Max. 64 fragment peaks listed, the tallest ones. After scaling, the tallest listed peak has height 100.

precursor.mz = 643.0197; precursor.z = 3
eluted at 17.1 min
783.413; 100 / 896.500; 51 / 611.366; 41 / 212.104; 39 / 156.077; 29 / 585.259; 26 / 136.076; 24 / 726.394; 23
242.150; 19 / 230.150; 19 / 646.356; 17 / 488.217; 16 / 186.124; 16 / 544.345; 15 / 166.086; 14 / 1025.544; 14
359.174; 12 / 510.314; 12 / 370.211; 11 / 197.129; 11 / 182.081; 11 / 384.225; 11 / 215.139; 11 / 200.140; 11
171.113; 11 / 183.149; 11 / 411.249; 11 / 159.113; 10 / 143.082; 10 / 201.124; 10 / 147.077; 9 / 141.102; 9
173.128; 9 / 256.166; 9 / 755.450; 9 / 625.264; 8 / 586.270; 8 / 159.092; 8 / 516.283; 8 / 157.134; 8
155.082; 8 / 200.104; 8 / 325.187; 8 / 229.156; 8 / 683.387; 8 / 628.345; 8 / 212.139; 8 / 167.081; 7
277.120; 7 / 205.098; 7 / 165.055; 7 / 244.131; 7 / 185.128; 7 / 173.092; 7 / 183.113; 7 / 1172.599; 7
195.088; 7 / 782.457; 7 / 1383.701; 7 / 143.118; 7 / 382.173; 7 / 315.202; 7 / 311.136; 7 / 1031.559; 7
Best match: TKKSVPNFEIGDTVRVH - 99%
Modified residues: none | Monoisotopic mass: 1926.0323 Da | Intensity explained: 56% | Protein match: Large ribosomal subunit protein bL19 (rplS, A0A0K2GG95) | Position in protein: 12-28 | Species: Nitrospira moscoviensis | Observed mass: 1926.037 Da | Specificity: one end was not made by the enzyme | Order not fixed by the main ion series: T1-K2, K3-V5, P6-N7, R15-V16
Peak identities: 156.077 y1 | 411.249 y3 | 510.314 y4 | 611.366 y5 | 726.394 y6 | 783.413 y7 | 896.500 y8 | 1025.544 y9 | 1172.599 y10 | 1383.701 y12 | 230.150 b2 | 544.345 b5 | 755.450 b7 | 1031.559 b9 | 516.283 b9^2 | 212.139 b2-H2O | 171.113 b3-NH3^2 | 173.128 internal-TV-CO | 183.113 internal-TV-H2O | 197.129 internal-VP | 201.124 internal-TV | 212.104 internal-PN | 277.120 internal-FE | 315.202 internal-KSV | 359.174 internal-PNF | 488.217 internal-PNFE

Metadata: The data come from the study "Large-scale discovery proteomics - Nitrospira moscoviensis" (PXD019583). organism=Nitrospira moscoviensis. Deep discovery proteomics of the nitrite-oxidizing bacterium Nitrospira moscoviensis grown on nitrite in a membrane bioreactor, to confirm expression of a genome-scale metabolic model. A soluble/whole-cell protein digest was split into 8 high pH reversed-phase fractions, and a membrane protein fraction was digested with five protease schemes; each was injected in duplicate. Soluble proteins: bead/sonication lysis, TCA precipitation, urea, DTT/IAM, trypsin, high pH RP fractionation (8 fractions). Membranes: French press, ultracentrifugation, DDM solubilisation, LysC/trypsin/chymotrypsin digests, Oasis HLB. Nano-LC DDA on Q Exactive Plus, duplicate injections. Sample conditions: strain: M-1; genome: NZ_CP011801.1; material: cells; medium: NOB mineral salts medium with nitrite; setting: membrane bioreactor, steady state; extract: membrane protein fraction (DDM solubilised). Enzyme used for proteolysis: chymotrypsin.